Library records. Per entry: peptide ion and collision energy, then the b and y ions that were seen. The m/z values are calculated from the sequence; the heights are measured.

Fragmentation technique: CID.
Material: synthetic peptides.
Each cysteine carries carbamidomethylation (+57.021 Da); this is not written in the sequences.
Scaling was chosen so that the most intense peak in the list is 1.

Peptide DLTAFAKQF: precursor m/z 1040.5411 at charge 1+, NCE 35
401.203;0.020 (b4)
422.240;0.100 (y3)
493.277;0.090 (y4)
548.271;0.120 (b5)
619.309;0.330 (b6)
640.345;0.090 (y5)
711.382;0.070 (y6)
747.404;0.090 (b7)
812.430;0.060 (y7)
875.462;1.000 (b8)
925.514;0.130 (y8)

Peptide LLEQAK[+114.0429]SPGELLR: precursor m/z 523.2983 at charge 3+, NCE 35
175.119;0.030 (y1)
227.175;0.260 (b2)
288.203;0.040 (y2)
342.706;1.000 (y6²⁺)
356.218;0.080 (b3)
386.222;0.860 (y7²⁺)
399.229;0.080 (b6²⁺)
401.287;0.140 (y3)
442.745;0.160 (b7²⁺)
484.277;0.090 (b4)
491.272;0.040 (b8²⁺)
507.291;0.280 (y8²⁺)
530.330;0.060 (y4)
542.809;0.250 (y9²⁺)
555.314;0.190 (b5)
584.304;0.030 (b10²⁺)
587.351;0.220 (y5)
606.838;0.200 (y10²⁺)
640.846;0.040 (b11²⁺)
671.360;0.940 (y11²⁺)
684.404;0.610 (y6)
697.388;0.040 (b12²⁺)
727.902;0.140 (y12²⁺)
771.436;0.270 (y7)
797.452;0.250 (b6)
884.484;0.210 (b7)

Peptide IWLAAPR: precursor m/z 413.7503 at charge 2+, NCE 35
175.119;0.020 (y1)
272.172;0.200 (y2)
300.171;0.800 (b2)
343.209;0.090 (y3)
357.208;0.030 (y6²⁺)
484.292;0.050 (b4)
527.330;1.000 (y5)
555.329;0.010 (b5)
713.409;0.030 (y6)

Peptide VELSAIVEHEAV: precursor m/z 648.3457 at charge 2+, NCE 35
229.118;0.070 (b2)
342.202;0.040 (b3)
429.234;0.020 (b4)
455.225;0.060 (y4)
489.766;0.020 (b9²⁺)
500.271;0.060 (b5)
534.290;0.050 (y10²⁺)
554.288;0.310 (b10²⁺)
584.267;0.100 (y5)
589.806;1.000 (b11²⁺)
598.812;0.020 (y11²⁺)
613.356;0.120 (b6)
683.336;0.170 (y6)
712.424;0.060 (b7)
796.420;0.140 (y7)
841.467;0.040 (b8)
867.457;0.060 (y8)
954.489;0.100 (y9)
978.525;0.040 (b9)
1067.573;0.130 (y10)
1107.568;0.080 (b10)
1178.605;0.120 (b11)